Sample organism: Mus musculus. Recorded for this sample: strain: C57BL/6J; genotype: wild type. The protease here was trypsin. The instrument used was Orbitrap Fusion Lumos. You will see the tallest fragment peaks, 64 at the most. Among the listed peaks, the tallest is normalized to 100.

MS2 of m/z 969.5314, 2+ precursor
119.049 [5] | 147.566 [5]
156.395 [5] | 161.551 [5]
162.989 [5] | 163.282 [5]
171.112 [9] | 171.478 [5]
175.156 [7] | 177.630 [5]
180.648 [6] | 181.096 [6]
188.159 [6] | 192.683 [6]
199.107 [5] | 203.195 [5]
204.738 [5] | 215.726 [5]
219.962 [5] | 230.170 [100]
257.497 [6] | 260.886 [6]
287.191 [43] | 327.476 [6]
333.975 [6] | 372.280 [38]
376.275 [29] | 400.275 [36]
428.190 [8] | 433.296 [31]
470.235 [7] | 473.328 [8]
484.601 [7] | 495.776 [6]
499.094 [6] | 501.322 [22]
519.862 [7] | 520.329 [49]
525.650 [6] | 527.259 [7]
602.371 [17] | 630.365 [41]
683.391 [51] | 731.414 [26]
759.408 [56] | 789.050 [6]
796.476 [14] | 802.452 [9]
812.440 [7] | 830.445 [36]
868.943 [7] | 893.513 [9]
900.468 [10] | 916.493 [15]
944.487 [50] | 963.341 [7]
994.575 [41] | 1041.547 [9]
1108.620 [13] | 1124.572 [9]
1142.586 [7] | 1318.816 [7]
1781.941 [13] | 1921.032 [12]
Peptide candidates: {"(tmt)-GITEEANPTIYSGK(tmt)": "high, 99%"}
PTMs: a TMT 6/10/11-plex tag on the N-terminus and a TMT 6/10/11-plex tag on K14
Molecular formula: C80[13C]8H142N18[15N]2O28
Mass error: -1.5 ppm
Backbone bonds with an ion: 13 of 13
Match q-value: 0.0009
Residues whose order the peaks leave open: none
What each peak is: 376.275 = y1, 433.296 = y2, 520.329 = y3, 683.391 = y4, 796.476 = y5, 994.575 = y7, 1108.620 = y8, 287.191 = b1, 400.275 = b2, 501.322 = b3, 630.365 = b4, 759.408 = b5, 830.445 = b6, 944.487 = b7, 1041.547 = b8, 1142.586 = b9, 812.440 = b6-H2O, 1124.572 = b9-H2O, 372.280 = a2, 473.328 = a3, 602.371 = a4, 731.414 = a5, 802.452 = a6, 916.493 = a7, 171.112 = internal-PT-CO, 181.096 = internal-PT-H2O, 199.107 = internal-PT, 230.170 = cleaved tag